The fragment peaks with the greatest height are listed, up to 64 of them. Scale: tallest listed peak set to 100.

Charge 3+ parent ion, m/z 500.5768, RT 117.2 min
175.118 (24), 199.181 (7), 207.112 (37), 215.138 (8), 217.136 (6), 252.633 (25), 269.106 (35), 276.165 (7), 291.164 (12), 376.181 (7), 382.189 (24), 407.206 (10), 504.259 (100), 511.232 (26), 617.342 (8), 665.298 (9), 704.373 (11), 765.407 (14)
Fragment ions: 175.12 -> y1 | 276.17 -> y2 | 407.21 -> y3 | 504.26 -> y4 | 252.63 -> y4++ | 617.34 -> y5 | 704.37 -> y6 | 269.11 -> b2 | 382.19 -> b3 | 511.23 -> b4
Suggested sequence: MHLEPGMSLPMTR
Probability correct: 99%
Next best: none in contention
PTMs: none
Chemical formula: C63H106N18O18S3
Error: -0.6 ppm
Explained intensity: 73%
Cleavages seen: 9 of 12
From protein: LPS-assembly protein LptD (lptD, Q9I5U2)
Location: 549-561
Protein's organism: Pseudomonas aeruginosa
Measured neutral mass: 1498.709 Da
Order not shown by the fragments: M1-H2, P5-M7

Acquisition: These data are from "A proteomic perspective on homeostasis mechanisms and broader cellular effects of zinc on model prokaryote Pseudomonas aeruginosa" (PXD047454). Organism: Pseudomonas aeruginosa PAO1. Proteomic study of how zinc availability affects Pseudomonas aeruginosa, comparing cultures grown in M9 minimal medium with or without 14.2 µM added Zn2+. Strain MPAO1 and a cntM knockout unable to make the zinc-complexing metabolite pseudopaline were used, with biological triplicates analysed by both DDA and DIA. Conditions of this sample: material: cells; medium: M9 minimal medium; time: 16 h (mid-log phase). The proteins were cleaved with trypsin. MS instrument: Q Exactive.